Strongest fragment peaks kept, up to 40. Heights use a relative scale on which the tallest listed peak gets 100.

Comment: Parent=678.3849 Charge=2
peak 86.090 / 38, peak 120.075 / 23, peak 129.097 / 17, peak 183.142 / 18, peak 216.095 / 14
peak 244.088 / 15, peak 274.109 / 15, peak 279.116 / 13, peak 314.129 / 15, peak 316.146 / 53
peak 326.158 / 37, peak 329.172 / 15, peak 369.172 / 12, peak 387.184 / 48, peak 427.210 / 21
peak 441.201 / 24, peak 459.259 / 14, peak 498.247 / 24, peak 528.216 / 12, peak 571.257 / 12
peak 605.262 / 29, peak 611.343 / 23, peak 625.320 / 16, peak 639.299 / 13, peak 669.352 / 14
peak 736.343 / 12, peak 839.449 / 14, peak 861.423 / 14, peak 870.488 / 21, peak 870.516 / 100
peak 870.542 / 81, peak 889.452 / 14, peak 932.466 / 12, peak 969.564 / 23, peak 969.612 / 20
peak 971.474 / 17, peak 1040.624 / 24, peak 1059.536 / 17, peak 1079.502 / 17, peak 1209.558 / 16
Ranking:
1) SDLAVPSELALLK, strong
Elemental formula: C61H106N14O20
Precursor error: -11.4 ppm
Bond coverage: 3 of 12
Neutral mass: 1354.755 Da
Peak identities: 870.542 y8, 969.612 y9, 1040.624 y10, 316.146 b3, 387.184 b4, 369.172 b4-H2O

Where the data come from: The sample derives from Homo sapiens. Deep one-shot shotgun proteome profiling of a human induced pluripotent stem cell line using a two-meter monolithic silica C18 capillary column without prefractionation. Measurements were done in triplicate to build a customized protein database; there are no experimental groups. Recorded for this sample: strain: induced pluripotent stem cell line 606A1, passage 46; material: cell lysate. Cleaved with trypsin. Spectra were acquired on TripleTOF 5600.